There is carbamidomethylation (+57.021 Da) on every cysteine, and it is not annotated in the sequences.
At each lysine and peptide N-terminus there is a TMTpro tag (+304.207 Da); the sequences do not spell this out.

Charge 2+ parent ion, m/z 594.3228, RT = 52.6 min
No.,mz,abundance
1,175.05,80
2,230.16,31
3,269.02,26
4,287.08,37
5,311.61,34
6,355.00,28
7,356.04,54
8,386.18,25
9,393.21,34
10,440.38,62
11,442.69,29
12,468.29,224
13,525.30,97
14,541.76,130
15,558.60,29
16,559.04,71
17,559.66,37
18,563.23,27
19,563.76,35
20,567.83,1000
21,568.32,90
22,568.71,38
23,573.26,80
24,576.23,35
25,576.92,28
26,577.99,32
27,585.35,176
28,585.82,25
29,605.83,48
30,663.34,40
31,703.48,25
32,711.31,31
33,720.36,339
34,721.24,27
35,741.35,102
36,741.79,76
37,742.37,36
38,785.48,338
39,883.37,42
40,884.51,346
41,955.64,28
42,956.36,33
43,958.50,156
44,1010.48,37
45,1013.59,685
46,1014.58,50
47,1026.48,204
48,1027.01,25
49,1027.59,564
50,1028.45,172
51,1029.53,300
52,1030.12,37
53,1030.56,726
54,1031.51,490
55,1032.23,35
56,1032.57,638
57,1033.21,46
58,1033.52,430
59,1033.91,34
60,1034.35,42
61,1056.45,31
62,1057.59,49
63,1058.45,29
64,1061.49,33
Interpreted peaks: 175.05 is y1, 663.34 is y5, 720.36 is y6, 468.29 is b1, 525.30 is b2, 785.48 is b4, 884.51 is b5, 1013.59 is b6, 287.08 is y2-NH3, 386.18 is y3-NH3, 440.38 is a1, 585.35 is parent-H2O(2+), 721.24 is y6 13C, 1014.58 is b6 13C
Ranking:
  YGPYVER (0.98)
Modifications: only the fixed ones | Elemental formula: C49[13C]7H83N11[15N]2O15 | Theoretical neutral mass: 1186.6307 Da | Precursor mass error: +0.3 ppm | Cleavages seen: 5 of 6 | Protein's organism: Streptomyces formicae | Observed mass: 1186.631 Da | Residues whose order the peaks leave open: P3-Y4

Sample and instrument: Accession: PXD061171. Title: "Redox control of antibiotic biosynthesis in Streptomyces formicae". Species: Streptomyces formicae. The sample: material: whole-cell biomass; medium: SFM agar; time: 5 days growth. The protease here was trypsin. These are CID spectra acquired on Orbitrap Eclipse. Expect fragment mass errors of up to 0.5 m/z.